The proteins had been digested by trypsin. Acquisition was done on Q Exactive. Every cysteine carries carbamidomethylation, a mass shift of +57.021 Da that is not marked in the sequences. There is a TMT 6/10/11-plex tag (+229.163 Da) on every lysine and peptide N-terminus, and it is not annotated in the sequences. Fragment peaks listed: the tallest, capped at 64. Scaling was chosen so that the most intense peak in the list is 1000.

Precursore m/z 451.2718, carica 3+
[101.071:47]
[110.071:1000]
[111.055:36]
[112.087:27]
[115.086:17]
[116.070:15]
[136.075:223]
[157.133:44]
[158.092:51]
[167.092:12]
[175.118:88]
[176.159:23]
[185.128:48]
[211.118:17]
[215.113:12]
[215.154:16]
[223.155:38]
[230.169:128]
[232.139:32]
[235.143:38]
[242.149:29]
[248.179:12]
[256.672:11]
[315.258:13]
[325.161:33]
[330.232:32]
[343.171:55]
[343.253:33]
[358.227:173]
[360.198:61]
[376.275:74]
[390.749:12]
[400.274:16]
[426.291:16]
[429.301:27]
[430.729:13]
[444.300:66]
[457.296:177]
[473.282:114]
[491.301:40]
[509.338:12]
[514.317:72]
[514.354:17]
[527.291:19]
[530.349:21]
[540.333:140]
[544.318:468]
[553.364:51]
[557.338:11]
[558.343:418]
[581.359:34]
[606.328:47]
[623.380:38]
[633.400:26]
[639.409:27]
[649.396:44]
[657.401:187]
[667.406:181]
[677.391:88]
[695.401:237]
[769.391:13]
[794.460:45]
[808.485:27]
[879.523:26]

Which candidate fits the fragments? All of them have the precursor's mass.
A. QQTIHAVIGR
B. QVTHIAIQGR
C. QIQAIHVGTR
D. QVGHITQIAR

Answer: B, QVTHIAIQGR. In terms of matched b and y ions, the counts are 4 for A, 13 for B, 2 for C and 4 for D.

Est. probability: 0.99
Marked peaks: immonium Q (101.071); immonium H (110.071); immonium R-NH3 (112.087); int. IA-CO (157.133); y1-NH3 (158.092); y1 (175.118); int. IA (185.128); y2-NH3 (215.113); whole tag (230.169); y2 (232.139); int. IQ (242.149); a1 (330.232); y3-NH3 (343.171); b1 (358.227); y3 (360.198); a2 (429.301); b2 (457.296); y4 (473.282); y5-NH3 (527.291); a3 (530.349); b3-H2O (540.333); y5 (544.318); b3 (558.343); y6 (657.401); a4 (667.406); b4-H2O (677.391); b4 (695.401); y7 (794.460); b5 (808.485); b6 (879.523)